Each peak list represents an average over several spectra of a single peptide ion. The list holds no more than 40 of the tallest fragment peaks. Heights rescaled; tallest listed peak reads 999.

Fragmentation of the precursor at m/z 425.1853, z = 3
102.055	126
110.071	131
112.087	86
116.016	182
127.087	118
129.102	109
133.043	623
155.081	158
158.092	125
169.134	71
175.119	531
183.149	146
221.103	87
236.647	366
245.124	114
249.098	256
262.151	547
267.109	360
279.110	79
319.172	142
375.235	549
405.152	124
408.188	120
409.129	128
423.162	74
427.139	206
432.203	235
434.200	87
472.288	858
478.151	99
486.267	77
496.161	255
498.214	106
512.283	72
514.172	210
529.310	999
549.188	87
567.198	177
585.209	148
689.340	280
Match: EHC[Carbamidomethyl]SAC[Carbamidomethyl]GPLSR
ID confidence: 99%
Alternatives: none in contention
Explained intensity: 80% | From protein: Keratin, type I cytoskeletal 39 (KRT39, Q6A163) | Location: 446-456 | Protein's organism: Homo sapiens | Stretches of unproven order: E1-H2
Ion assignments:
102.055	126 [a1]
110.071	131 [Imm-H]
112.087	86 [Imm-R-NH3]
116.016	182 [n/a]
127.087	118 [int GP-CO]
129.102	109 [n/a]
133.043	623 [Imm-C(cam)]
155.081	158 [int GP]
158.092	125 [y1-NH3]
169.134	71 [n/a]
175.119	531 [y1]
183.149	146 [n/a]
221.103	87 [n/a]
236.647	366 [y4^2]
245.124	114 [y2-NH3]
249.098	256 [b2-H2O]
262.151	547 [y2]
267.109	360 [b2]
279.110	79 [n/a]
319.172	142 [n/a]
375.235	549 [y3]
405.152	124 [n/a]
408.188	120 [n/a]
409.129	128 [b3-H2O]
423.162	74 [n/a]
427.139	206 [b3]
432.203	235 [n/a]
434.200	87 [n/a]
472.288	858 [y4]
478.151	99 [n/a]
486.267	77 [n/a]
496.161	255 [b4-H2O]
498.214	106 [n/a]
512.283	72 [y5-NH3]
514.172	210 [b4]
529.310	999 [y5]
549.188	87 [n/a]
567.198	177 [b5-H2O]
585.209	148 [b5]
689.340	280 [y6]

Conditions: The sample analysed here came from Homo sapiens. Fragmentation | HCD.